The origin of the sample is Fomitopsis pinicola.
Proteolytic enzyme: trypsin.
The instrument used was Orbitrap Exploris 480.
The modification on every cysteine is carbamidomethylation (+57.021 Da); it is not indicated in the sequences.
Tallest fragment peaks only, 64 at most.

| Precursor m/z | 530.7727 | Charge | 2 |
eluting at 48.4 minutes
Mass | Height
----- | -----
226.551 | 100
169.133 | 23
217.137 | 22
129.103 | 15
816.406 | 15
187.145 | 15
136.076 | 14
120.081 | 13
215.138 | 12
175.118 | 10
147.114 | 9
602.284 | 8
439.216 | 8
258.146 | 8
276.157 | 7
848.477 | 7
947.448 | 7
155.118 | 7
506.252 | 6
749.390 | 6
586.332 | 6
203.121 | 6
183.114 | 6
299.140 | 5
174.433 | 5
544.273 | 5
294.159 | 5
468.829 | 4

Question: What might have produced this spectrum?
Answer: IMTLYYEK
Match confidence: firm

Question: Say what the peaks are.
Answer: 129.103 [y1-H2O]; 136.076 [immonium Y]; 147.114 [y1]; 217.137 [a2]; 258.146 [y2-H2O]; 276.157 [y2]; 439.216 [y3]; 602.284 [y4]; 816.406 [y6]; 947.448 [y7]

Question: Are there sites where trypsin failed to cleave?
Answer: No, none.